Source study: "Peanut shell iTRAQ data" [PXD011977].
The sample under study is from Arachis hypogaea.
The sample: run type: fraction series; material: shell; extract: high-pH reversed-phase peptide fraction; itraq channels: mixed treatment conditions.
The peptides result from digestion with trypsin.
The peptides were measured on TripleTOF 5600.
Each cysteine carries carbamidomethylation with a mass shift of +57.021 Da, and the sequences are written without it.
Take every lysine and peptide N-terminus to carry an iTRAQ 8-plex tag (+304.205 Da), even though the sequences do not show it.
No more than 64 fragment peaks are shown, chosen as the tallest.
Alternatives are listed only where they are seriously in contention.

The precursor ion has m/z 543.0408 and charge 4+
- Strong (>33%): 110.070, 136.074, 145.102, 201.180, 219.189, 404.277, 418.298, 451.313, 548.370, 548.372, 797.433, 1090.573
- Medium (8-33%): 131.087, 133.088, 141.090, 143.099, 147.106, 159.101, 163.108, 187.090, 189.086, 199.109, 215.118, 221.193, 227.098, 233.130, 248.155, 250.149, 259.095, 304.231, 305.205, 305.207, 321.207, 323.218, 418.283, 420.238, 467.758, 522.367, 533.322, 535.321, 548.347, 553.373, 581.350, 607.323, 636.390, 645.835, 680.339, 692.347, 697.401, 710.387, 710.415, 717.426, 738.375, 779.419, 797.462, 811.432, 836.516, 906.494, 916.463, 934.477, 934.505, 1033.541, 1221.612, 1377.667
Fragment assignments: imm(H) at 110.07 | imm(Y) at 136.07 | b1 at 418.30 | y1 at 451.31 | b5^2+ at 467.76 | y2 at 548.37 | a2 at 553.37 | b2 at 581.35 | b9-H2O^2+ at 645.84 | b3 at 710.42 | b4-H2O at 779.42 | b4 at 797.43 | a5 at 906.49 | b5 at 934.51 | b7 at 1090.57 | b8 at 1221.61 | b10-H2O at 1377.67
Peptide call: IYESHVGMSSPEPK
Estimated confidence: secure
Alternatives: none
Molecular formula: C82[13C]14H153N23[15N]2O29S
Monoisotopic mass: 2168.1397 Da
Bond coverage: 9 of 13
Measured neutral mass: 2168.134 Da